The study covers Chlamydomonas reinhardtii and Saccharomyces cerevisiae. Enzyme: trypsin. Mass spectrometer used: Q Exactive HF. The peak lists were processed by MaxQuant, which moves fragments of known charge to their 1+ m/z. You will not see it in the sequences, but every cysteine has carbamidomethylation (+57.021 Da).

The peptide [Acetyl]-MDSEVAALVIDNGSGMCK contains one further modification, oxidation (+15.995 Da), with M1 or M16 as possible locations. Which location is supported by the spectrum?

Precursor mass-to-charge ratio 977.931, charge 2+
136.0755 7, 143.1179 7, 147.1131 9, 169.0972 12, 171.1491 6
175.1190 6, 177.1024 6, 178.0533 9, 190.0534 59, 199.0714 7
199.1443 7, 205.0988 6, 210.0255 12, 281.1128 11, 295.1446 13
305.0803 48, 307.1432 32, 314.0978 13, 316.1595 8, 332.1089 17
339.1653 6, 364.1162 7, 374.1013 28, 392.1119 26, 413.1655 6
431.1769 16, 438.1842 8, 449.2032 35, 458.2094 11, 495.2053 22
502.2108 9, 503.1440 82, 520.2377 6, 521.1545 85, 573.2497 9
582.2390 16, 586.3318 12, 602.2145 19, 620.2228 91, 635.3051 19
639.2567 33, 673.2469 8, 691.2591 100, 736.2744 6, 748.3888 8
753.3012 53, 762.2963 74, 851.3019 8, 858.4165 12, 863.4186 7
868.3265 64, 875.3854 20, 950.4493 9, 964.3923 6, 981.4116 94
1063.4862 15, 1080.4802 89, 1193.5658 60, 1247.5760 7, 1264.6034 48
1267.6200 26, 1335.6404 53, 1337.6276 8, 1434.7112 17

With the modification on M1 there is a fit to b5 at 620.2228, b6 at 691.2591 and y9 at 981.4116; with it on M16 there is not. The site of modification is M1; the peptide is [Acetyl]-M[Oxidation]DSEVAALVIDNGSGMCK.

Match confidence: firm
Interpreted peaks:
- 147.1131: y1
- 190.0534: b1
- 305.0803: b2
- 307.1432: y2
- 314.0978: internal DSE-H2O
- 332.1089: internal DSE
- 364.1162: a3
- 374.1013: b3-H2O
- 392.1119: b3
- 431.1769: internal DSEV
- 438.1842: y3
- 495.2053: y4
- 503.1440: b4-H2O
- 521.1545: b4
- 582.2390: y5
- 602.2145: b5-H2O
- 620.2228: b5
- 639.2567: y6
- 673.2469: b6-H2O
- 691.2591: b6
- 736.2744: y7-NH3
- 753.3012: y7
- 762.2963: b7
- 851.3019: y8-NH3
- 868.3265: y8
- 875.3854: b8
- 964.3923: y9-NH3
- 981.4116: y9
- 1080.4802: y10
- 1193.5658: y11
- 1247.5760: y12-NH3
- 1264.6034: y12
- 1335.6404: y13
- 1434.7112: y14